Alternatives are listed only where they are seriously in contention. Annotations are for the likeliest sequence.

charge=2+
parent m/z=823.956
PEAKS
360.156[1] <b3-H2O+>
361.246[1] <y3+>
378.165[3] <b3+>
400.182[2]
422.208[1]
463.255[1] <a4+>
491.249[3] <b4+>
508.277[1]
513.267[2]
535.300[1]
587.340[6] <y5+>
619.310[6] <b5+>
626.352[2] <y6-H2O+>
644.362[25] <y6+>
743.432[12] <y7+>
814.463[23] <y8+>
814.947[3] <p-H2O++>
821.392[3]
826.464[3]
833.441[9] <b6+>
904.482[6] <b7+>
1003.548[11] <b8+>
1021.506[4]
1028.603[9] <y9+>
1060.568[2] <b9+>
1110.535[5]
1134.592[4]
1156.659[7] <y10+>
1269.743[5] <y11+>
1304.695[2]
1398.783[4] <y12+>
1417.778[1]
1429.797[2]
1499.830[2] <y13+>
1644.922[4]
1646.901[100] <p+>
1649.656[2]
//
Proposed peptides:
1) FTELQK(+86.04)AVGPEITK - probable
Mods: hydroxyisobutyrylation on K6; Calculated mass: 1645.8927 Da; Matched intensity: 87%; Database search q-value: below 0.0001; Measured neutral mass: 1645.897 Da

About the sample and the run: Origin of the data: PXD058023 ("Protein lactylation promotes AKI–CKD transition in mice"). Taxonomy: Mus musculus. The proteins underwent trypsin digestion. Mass spectrometer used: timsTOF Pro. Note that fragments of known charge are reported as if singly charged.